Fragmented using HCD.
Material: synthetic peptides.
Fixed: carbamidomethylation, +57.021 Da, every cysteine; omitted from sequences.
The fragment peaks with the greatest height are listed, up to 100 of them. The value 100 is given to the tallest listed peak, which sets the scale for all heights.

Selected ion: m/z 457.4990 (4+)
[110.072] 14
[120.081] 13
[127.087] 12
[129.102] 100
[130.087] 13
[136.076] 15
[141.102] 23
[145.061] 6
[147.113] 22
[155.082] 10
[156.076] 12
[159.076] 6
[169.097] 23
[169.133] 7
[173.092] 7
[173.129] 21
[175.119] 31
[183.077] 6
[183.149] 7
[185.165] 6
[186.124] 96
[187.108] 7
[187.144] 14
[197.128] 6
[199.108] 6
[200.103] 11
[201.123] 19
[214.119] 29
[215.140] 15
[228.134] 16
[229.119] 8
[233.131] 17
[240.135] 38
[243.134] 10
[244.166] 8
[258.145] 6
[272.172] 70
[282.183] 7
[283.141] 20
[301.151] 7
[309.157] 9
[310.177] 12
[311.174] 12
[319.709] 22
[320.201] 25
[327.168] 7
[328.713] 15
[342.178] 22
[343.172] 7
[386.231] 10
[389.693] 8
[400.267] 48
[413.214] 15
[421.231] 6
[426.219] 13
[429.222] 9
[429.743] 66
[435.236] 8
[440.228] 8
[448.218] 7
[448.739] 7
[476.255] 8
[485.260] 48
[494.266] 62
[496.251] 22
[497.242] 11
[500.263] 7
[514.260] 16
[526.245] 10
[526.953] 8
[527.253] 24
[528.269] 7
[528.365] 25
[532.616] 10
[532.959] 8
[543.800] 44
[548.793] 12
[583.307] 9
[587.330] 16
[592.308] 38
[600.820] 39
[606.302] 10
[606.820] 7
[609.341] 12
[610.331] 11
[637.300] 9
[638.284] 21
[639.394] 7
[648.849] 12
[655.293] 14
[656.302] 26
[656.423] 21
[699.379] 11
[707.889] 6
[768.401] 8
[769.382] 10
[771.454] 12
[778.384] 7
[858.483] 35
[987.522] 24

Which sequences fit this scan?
NVQATLNVESDQKKPR, 99%

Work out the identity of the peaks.
175.119 = y1, 272.172 = y2, 400.267 = y3, 528.365 = y4, 656.423 = y5, 328.713 = y5²⁺, 771.454 = y6, 386.231 = y6²⁺, 858.483 = y7, 429.743 = y7²⁺, 987.522 = y8, 494.266 = y8²⁺, 543.800 = y9²⁺, 600.820 = y10²⁺, 707.889 = y12²⁺, 214.119 = b2, 342.178 = b3, 413.214 = b4, 514.260 = b5, 639.394 = y5-NH3, 320.201 = y5-NH3²⁺, 421.231 = y7-NH3²⁺, 485.260 = y8-H2O²⁺, 592.308 = y10-NH3²⁺, 648.849 = y11-NH3²⁺, 699.379 = y12-NH3²⁺, 496.251 = b5-H2O, 609.341 = b6-H2O, 186.124 = a2, 155.082 = int(AT-H2O), 173.092 = int(AT), 187.144 = int(TL-CO), 197.128 = int(TL-H2O), 200.103 = int(QA), 201.123 = int(VE-CO), 215.140 = int(TL), 228.134 = int(VQ), 229.119 = int(VE), 283.141 = int(QAT-H2O), 301.151 = int(QAT)